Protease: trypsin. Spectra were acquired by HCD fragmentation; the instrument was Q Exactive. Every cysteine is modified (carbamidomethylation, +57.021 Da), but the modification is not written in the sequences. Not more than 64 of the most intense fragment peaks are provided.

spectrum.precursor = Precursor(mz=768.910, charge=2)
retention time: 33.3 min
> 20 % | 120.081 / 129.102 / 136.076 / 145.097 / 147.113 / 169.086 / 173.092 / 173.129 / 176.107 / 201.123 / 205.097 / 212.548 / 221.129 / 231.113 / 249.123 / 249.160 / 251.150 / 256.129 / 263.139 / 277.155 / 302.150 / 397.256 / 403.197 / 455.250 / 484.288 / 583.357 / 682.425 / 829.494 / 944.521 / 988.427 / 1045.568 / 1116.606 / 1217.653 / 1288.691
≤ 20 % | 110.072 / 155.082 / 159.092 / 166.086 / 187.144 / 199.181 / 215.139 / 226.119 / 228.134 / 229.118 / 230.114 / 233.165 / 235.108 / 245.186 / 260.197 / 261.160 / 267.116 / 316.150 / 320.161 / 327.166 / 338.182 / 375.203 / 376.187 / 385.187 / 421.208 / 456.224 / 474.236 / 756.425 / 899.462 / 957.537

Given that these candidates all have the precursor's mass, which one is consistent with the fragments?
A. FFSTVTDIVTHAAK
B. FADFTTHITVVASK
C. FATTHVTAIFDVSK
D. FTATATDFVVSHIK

The answer is D, FTATATDFVVSHIK.

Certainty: near certain
Ions assigned: 147.113 = y1, 260.197 = y2, 397.256 = y3, 484.288 = y4, 583.357 = y5, 682.425 = y6, 829.494 = y7, 944.521 = y8, 1045.568 = y9, 1116.606 = y10, 1217.653 = y11, 1288.691 = y12, 249.123 = b2, 320.161 = b3, 421.208 = b4, 129.102 = y1-H2O, 231.113 = b2-H2O, 302.150 = b3-H2O, 403.197 = b4-H2O, 474.236 = b5-H2O, 221.129 = a2, 145.097 = internal TA-CO, 155.082 = internal TA-H2O, 173.092 = internal TA, 251.150 = internal HI, 338.182 = internal SHI, 110.072 = imm. H, 120.081 = imm. F